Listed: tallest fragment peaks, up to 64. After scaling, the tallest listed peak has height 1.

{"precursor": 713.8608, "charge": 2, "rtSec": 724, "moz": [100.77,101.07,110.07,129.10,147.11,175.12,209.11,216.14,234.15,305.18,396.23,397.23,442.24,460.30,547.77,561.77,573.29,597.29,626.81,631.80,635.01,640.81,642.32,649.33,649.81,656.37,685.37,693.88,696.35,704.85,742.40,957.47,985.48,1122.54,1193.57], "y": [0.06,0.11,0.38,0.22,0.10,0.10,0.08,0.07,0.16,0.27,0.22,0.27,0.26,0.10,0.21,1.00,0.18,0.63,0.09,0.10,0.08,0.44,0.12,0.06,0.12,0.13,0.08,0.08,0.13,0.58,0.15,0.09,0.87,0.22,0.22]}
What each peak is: y1 +K = 147.11 | y2 +S = 234.15 | y3 +A = 305.18 | y4 +H = 442.24 | y6 +AE = 642.32 | b8 = 985.48 | b9 +H = 1122.54 | b9++ = 561.77 | b10 +A = 1193.57 | b10++ = 597.29 | b11++ +S = 640.81 | y1-H2O = 129.10 | y2-H2O = 216.14 | y11-H2O++ = 626.81 | b11-H2O++ = 631.80 | prec-H2O++ = 704.85 | internal HA = 209.11 | Imm-H = 110.07
Proposed peptides: {"RIAWEEAEHASK": 0.90}
Modifications: none | Elemental formula: C62H95N19O20 | Bond coverage: 5 of 11 | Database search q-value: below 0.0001 | Protein: Ferritin- like diiron domain protein (DEACI_0288, A0A8S0WDX7) | Location: 97-108 | Measured neutral mass: 1425.707 Da | Stretches of unproven order: R1-E6, A7-E8

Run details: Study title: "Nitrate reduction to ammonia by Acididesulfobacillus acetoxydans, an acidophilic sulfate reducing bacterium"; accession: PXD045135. Sample organism: Acididesulfobacillus acetoxydans. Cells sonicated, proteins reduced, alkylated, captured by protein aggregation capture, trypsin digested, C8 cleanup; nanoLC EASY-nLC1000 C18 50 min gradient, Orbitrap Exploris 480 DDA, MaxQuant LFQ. Conditions of this sample: strain: DSM 29876; material: cells; medium: anoxic basal medium with glycerol and yeast extract; time: mid-exponential phase; treatment: nitrate as electron acceptor (20 mM nitrate). Proteolysis was carried out with trypsin. MS/MS on Orbitrap Exploris 480, fragmentation by HCD.